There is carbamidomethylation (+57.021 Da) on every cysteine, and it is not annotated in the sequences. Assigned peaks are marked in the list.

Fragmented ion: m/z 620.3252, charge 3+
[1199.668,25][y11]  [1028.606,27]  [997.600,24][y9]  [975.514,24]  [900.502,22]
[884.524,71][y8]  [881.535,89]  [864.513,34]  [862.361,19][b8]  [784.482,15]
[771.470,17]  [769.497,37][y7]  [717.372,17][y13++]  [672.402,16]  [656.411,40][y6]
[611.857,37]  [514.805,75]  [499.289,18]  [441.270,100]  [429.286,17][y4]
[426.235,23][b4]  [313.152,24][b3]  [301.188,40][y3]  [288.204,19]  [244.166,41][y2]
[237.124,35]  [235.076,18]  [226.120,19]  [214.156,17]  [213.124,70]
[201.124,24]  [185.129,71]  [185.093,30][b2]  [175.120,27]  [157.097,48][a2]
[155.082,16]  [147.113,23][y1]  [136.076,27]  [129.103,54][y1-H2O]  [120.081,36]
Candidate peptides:
* SPQISM[+15.9949]SDIDLNLKGPK: 99%
Error: +1.7 ppm | Intensity explained: 38% | Backbone bonds with an ion: 12 of 16 | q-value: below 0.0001 | From protein: Neuroblast differentiation-associated protein AHNAK (AHNAK, Q09666) | Protein positions: 4516-4532 | Organism: Homo sapiens | Stretches of unproven order: S1-P2, S5-M6, S7-D8, N12-L13

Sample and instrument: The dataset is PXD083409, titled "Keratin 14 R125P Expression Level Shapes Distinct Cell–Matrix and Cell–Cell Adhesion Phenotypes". The biological source of the sample is Homo sapiens. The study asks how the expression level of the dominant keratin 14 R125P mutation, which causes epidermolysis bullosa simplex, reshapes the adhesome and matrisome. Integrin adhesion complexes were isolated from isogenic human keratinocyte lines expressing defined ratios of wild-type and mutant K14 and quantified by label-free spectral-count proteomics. Recorded for this sample: material: integrin adhesion complexes from keratinocytes; time: 72 h culture; extract: DTBP-crosslinked integrin adhesion complex isolation, in-gel trypsin digestion. Proteins were subjected to digestion with trypsin. Mass spectrometer: Q Exactive HF.